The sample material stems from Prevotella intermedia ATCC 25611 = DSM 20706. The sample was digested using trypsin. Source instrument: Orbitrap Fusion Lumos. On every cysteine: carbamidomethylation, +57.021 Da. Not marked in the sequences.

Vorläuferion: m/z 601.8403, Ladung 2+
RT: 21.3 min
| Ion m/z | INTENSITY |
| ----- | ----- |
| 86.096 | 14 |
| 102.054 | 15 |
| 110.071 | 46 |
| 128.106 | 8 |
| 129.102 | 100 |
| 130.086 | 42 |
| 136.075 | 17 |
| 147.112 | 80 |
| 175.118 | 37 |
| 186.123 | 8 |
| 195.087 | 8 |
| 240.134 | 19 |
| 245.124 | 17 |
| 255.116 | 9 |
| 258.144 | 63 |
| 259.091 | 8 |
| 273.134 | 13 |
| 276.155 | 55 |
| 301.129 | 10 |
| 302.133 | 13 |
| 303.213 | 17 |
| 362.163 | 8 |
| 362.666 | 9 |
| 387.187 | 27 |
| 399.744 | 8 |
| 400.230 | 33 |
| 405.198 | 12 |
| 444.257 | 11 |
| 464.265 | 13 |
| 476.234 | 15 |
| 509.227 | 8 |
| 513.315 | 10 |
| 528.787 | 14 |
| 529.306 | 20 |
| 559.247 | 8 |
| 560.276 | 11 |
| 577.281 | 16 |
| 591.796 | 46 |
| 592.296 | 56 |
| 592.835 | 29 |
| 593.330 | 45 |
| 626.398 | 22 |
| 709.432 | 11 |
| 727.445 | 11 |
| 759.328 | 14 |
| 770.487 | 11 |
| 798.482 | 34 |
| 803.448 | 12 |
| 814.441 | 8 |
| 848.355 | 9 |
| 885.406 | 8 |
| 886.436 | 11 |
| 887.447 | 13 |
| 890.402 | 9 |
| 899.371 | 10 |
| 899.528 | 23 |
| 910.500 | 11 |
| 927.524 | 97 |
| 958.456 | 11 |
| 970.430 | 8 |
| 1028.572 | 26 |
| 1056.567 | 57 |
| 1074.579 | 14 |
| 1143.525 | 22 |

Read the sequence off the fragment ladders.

Precursor: m/z 601.8403; charge: 2+; neutral mass: 1201.666 Da.

y series read C-terminus first; origin at water plus a proton (19.018):
y1 147.112: +128.094 = K
y2 276.155: +129.043 = E
y3 405.198: +129.043 = E
y4 476.234: +71.036 = A
y5 577.281: +101.047 = T
y7 803.448: +226.167 = a gap consistent with L/I + L/I
Whole peptide (MH+) minus the last y ion: 399.23 = an unassigned stretch

The b ladder begins at 1.007 (a proton) and is read from the N-terminus:
b? 400.230: +399.223 = an unassigned stretch
b? 513.315: +113.085 = L/I
b? 626.398: +113.083 = L/I
b? 727.445: +101.047 = T
b? 798.482: +71.037 = A
b? 927.524: +129.042 = E
b? 1056.567: +129.043 = E
How far from the last b ion to MH+ minus water? 128.10 = K

Partial sequence: <399.223>LLTAEEK. L stands for leucine or isoleucine, which have the same mass.

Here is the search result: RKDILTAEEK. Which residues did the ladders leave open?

- RKD: calculated 399.223, observed 399.223
Total: 1201.667 Da calculated, 1201.666 Da from the precursor.

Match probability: 0.99
Matched peaks:
86.10 → imm L/I
102.05 → imm E
129.10 → y_1-H2O
130.09 → y_1-NH3
147.11 → y_1
258.14 → y_2-H2O
259.09 → internal EE
276.16 → y_2
302.13 → internal TAE
387.19 → y_3-H2O
399.74 → b_7++
400.23 → b_3
405.20 → y_3
464.27 → b_8++
476.23 → y_4
513.32 → b_4
528.79 → b_9++
577.28 → y_5
592.84 → p-H2O++
593.33 → p-NH3++
626.40 → b_5
709.43 → b_6-H2O
727.45 → b_6
770.49 → a_7
798.48 → b_7
803.45 → y_7
899.53 → a_8
910.50 → b_8-NH3
927.52 → b_8
1028.57 → a_9
1056.57 → b_9